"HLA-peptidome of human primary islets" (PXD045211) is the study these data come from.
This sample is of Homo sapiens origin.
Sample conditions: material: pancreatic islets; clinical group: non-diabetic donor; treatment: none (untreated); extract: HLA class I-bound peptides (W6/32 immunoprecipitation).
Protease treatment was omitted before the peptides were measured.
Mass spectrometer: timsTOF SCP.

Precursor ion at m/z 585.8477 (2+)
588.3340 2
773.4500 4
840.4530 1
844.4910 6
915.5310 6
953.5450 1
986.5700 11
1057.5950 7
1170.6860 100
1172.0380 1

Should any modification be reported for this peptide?
No.

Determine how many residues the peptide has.
12 amino acid residues.

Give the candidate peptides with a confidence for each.
LAAAAGKQELAK (99%)

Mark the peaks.
588.33 = y5 | 773.45 = y7 | 840.45 = b9 | 844.49 = y8 | 915.53 = y9 | 953.55 = b10 | 986.57 = y10 | 1057.60 = y11 | 1170.69 = p